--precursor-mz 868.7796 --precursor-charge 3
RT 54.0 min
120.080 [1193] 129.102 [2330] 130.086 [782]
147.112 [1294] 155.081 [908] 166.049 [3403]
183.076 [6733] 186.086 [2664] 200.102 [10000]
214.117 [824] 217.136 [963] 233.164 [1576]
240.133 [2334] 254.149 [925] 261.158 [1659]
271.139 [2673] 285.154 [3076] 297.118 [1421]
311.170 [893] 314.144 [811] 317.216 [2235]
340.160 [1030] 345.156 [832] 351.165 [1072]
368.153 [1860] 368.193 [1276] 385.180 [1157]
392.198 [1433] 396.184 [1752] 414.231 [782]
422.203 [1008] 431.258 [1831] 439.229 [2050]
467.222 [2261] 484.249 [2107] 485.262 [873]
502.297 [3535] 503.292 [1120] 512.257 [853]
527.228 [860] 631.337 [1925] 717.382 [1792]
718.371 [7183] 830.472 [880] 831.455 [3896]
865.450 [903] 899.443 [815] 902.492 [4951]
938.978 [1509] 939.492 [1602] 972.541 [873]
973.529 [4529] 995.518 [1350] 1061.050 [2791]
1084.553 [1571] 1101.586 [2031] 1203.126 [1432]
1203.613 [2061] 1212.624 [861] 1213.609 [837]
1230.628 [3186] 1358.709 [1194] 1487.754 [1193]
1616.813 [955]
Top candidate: AQANVMLFLEEKEQAALSQ(deam)ANGIK
Certainty: 0.99
Chemical formula: C113H186N30O38S
Fragment annotation: y1 +K at 147.11 | y3 +GI at 317.22 | y4 +N at 431.26 | y5 +A at 502.30 | y6 +Q(deam) at 631.34 | y7 +S at 718.37 | y8 +L at 831.46 | y9 +A at 902.49 | y10 +A at 973.53 | y11 +Q at 1101.59 | y12 +E at 1230.63 | y13 +K at 1358.71 | y14 +E at 1487.75 | y15 +E at 1616.81 | y16^2+ +L at 865.45 | y17^2+ +F at 938.98 | y18^2+ +L at 995.52 | y19^2+ +M at 1061.05 | y22^2+ +ANV at 1203.13 | b2 +AQ at 200.10 | b3 +A at 271.14 | b4 +N at 385.18 | b5 +V at 484.25 | y1-H2O at 129.10 | y1-NH3 at 130.09 | y4-NH3 at 414.23 | y11-NH3 at 1084.55 | y12-H2O at 1212.62 | y12-NH3 at 1213.61 | b2-NH3 at 183.08 | b4-NH3 at 368.15 | b5-NH3 at 467.22 | internal-AN at 186.09 | internal-NV at 214.12 | internal-LF-CO at 233.16 | internal-LF at 261.16 | internal-ANV at 285.15 | internal-QAN at 314.14 | internal-NVM at 345.16 | internal-MLF at 392.20 | Imm-F at 120.08

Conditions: Sample organism: Homo sapiens. Protein cleavage by trypsin. Which fragmentation method? HCD.